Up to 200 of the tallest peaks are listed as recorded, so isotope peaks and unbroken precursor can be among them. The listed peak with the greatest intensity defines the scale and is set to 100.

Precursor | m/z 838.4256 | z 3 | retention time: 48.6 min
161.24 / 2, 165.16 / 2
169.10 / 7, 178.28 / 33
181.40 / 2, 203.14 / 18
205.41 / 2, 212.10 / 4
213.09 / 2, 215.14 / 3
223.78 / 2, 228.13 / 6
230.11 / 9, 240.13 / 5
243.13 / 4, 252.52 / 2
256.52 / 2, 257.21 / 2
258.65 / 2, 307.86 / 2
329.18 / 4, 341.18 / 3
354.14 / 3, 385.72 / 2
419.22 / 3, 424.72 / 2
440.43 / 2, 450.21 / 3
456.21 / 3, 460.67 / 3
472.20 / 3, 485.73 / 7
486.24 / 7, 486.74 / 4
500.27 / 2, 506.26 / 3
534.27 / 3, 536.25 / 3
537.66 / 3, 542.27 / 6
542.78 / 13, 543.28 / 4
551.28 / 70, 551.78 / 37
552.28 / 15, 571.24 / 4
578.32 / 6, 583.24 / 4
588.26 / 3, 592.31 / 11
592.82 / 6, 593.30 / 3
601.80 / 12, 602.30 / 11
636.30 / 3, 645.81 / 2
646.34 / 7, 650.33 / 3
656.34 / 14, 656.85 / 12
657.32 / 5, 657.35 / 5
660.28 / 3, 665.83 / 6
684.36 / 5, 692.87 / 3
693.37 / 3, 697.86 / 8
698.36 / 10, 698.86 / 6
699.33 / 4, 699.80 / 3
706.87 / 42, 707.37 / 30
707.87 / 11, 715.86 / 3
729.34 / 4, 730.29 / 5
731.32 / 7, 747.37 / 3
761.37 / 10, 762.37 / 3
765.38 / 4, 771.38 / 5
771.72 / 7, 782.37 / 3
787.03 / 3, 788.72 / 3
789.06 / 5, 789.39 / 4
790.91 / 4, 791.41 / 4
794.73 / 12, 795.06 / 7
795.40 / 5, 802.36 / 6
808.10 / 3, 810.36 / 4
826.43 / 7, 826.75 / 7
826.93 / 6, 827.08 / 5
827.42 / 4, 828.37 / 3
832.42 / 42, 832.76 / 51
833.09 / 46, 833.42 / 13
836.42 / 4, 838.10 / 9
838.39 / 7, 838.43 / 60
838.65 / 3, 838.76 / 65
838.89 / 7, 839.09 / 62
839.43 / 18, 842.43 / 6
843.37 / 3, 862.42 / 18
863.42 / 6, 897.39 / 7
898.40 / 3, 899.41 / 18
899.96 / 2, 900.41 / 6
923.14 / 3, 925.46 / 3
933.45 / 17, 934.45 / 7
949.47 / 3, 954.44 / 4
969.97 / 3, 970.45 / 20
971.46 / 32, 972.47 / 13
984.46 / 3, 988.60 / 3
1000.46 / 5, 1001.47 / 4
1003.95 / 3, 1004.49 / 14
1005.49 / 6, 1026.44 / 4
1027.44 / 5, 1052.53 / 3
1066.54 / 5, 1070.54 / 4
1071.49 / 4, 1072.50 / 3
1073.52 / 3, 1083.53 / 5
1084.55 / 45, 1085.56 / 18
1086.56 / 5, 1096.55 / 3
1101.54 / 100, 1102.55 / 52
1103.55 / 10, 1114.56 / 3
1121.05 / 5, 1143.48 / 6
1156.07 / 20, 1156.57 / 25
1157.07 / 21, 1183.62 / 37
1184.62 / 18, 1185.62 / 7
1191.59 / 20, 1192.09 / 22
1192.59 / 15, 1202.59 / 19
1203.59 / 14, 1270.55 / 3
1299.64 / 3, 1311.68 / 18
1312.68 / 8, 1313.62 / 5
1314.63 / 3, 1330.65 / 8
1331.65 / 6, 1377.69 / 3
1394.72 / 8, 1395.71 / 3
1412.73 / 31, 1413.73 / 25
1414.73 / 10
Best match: LKEENDLELVQTPAATDDKEAAL (confident, 99%)
Modified residues: none
Chemical formula: C107H177N27O42
Intensity explained: 79%
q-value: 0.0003
From protein: Lichenan permease IIC component (licC, P46317)
Protein positions: 430-452
Stretches of unproven order: L1-E4, N5-D6, D18-A21
Peaks accounted for: int. PA at 169.10 | y2 at 203.14 | int. QT-H2O at 212.10 | int. LE-CO at 215.14 | int. VQ at 228.13 | int. QT at 230.11 | int. PAA at 240.13 | int. LE at 243.13 | int. VQT at 329.18 | int. TPAA at 341.18 | int. PAATD at 456.21 | int. ENDL at 472.20 | b8²⁺ at 486.24 | b8²⁺+i at 486.74 | b4 at 500.27 | b9-NH3²⁺ at 534.27 | y11-H2O²⁺ at 542.27 | b9²⁺ at 542.78 | b9²⁺+i at 543.28 | y11²⁺ at 551.28 | y11²⁺+i at 551.78 | y11²⁺+2i at 552.28 | int. PAATDD at 571.24 | b10²⁺ at 592.31 | b10²⁺+i at 592.82 | y12²⁺ at 601.80 | y12²⁺+i at 602.30 | y6 at 646.34 | b11²⁺ at 656.34 | b11²⁺+i at 656.85 | b11²⁺+2i at 657.35 | y13²⁺ at 665.83 | b12-H2O²⁺ at 697.86 | b12-NH3²⁺ at 698.36 | b12-NH3²⁺+i at 698.86 | b12²⁺ at 706.87 | b12²⁺+i at 707.37 | b12²⁺+2i at 707.87 | b6 at 729.34 | y7 at 761.37 | y7+i at 762.37 | b14²⁺ at 790.91 | b14²⁺+i at 791.41 | b15²⁺ at 826.43 | b15²⁺+i at 826.93 | parent-H2O³⁺ at 832.42 | parent-H2O³⁺+i at 832.76 | parent-H2O³⁺+2i at 833.09 | parent-H2O³⁺+3i at 833.42 | y16²⁺ at 836.42 | parent³⁺ at 838.43 | parent³⁺+i at 838.76 | parent³⁺+2i at 839.09 | parent³⁺+3i at 839.43 | b7 at 842.43 | y8 at 862.42 | y8+i at 863.42 | b17-H2O²⁺ at 925.46 | y9 at 933.45 | y9+i at 934.45 | b8-NH3 at 954.44 | b8 at 971.46 | b8+i at 972.47 | y10 at 1004.49 | y10+i at 1005.49 | b9-H2O at 1066.54 | y11-H2O at 1083.53 | b9 at 1084.55 | b9+i at 1085.56 | b9+2i at 1086.56 | y11 at 1101.54 | y11+i at 1102.55 | y11+2i at 1103.55 | b21²⁺ at 1156.07 | b21²⁺+i at 1156.57 | b21²⁺+2i at 1157.07 | b10 at 1183.62 | b10+i at 1184.62 | b10+2i at 1185.62 | b22²⁺ at 1191.59 | b22²⁺+i at 1192.09 | b22²⁺+2i at 1192.59 | y12 at 1202.59 | y12+i at 1203.59 | b11 at 1311.68 | b11+i at 1312.68 | y13-NH3 at 1313.62 | y13-NH3+i at 1314.63 | y13 at 1330.65 | y13+i at 1331.65 | b12-H2O at 1394.72 | b12 at 1412.73 | b12+i at 1413.73 | b12+2i at 1414.73

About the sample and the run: The biological source of the sample is Bacillus subtilis subsp. subtilis str. 168. Cells crosslinked in suspension with DSSO, lysed; soluble proteome fractionated by protein SEC into pools; tryptic digestion; crosslinked peptides enriched by SCX and separated by peptide SEC; Orbitrap Fusion Lumos or Q Exactive HF LC-MS/MS. Sample details: strain: 168; material: cells, soluble proteome; treatment: in-cell crosslinking with DSSO; extract: crosslinked peptides enriched by cation exchange and size exclusion chromatography. The proteins had been digested by trypsin. Analysis was carried out on Orbitrap Fusion Lumos.